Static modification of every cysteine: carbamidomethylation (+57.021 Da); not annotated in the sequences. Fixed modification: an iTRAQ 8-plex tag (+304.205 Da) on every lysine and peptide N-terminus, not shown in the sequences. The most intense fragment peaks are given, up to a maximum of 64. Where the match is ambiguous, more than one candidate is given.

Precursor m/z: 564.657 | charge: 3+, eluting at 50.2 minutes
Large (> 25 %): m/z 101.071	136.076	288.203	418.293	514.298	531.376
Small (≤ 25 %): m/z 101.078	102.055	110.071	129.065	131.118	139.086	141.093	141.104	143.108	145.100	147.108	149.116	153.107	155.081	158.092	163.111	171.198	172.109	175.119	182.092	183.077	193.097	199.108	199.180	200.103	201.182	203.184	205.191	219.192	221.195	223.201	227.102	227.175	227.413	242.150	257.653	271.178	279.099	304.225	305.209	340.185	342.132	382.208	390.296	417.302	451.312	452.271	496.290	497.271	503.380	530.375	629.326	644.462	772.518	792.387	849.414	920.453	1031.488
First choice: LLLQAGYDPELR (confident)
Modified residues: only the fixed ones; Chemical formula: C70[13C]7H126N19[15N]O22; Share of listed intensity explained: 79%; Neutral mass: 1690.949 Da; Residues whose order the peaks leave open: P9-E10
Annotation: [(101.07, "Q immonium"), (102.06, "E immonium"), (129.07, "int AG"), (136.08, "Y immonium"), (158.09, "y1-NH3"), (172.11, "int QA-CO"), (175.12, "y1"), (199.11, "int PE-CO"), (199.18, "int LL-CO"), (200.10, "int QA"), (227.10, "int PE"), (227.18, "int LL"), (242.15, "int LQ"), (257.65, "y4++"), (271.18, "y2-NH3"), (279.10, "int YD"), (288.20, "y2"), (340.19, "int PEL"), (342.13, "int DPE"), (390.30, "a1"), (418.29, "b1"), (496.29, "y4-H2O"), (497.27, "y4-NH3"), (503.38, "a2"), (514.30, "y4"), (531.38, "b2"), (629.33, "y5"), (644.46, "b3"), (772.52, "b4"), (792.39, "y6"), (849.41, "y7"), (920.45, "y8"), (1031.49, "y9-NH3")]

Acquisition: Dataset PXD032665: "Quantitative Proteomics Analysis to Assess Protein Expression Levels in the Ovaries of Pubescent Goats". The sample was prepared from Capra hircus. Recorded for this sample: strain: Anhui white goat; material: ovary; itraq mix: prepubertal and pubertal ovaries. The peptides result from digestion with trypsin. Note that the instrument was Q Exactive HF.